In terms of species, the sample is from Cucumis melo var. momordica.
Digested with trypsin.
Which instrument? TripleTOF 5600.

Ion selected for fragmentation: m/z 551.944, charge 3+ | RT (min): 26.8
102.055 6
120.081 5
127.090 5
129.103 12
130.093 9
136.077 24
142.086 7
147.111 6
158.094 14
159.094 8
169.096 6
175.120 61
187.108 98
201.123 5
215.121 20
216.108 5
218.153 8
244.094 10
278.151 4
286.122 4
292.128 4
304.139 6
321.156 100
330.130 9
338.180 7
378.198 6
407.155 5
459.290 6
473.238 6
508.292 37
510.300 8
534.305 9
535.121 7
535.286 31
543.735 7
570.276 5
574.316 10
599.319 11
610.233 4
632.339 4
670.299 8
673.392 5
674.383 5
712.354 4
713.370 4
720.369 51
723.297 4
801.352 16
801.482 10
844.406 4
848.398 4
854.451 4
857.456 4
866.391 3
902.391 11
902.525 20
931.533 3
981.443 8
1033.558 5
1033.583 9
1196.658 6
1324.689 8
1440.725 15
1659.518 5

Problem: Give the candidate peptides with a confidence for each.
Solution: DVDGAYMTKVDLQAK, probability 0.99

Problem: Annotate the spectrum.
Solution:
  147.111 y1
  218.153 y2
  459.290 y4
  574.316 y5
  673.392 y6
  801.482 y7
  902.525 y8
  1033.583 y9
  1324.689 y12
  720.369 y13^2
  330.130 b3
  981.443 b9
  129.103 y1-H2O
  201.123 y2-NH3
  508.292 y9-H2O^2
  187.108 a2
  244.094 int(DGA)
  292.128 int(GAY)
  407.155 int(DGAY)
  136.077 immonium Y

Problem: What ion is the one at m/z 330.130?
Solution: Peak m/z 330.130 -> b3: the first 3 residues (DVD), charge 1+.

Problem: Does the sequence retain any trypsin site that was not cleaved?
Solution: 1, on the C-terminal side of K9.

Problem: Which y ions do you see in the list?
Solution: y1, y2, y4, y5, y6, y7, y8, y9, y12 and y13.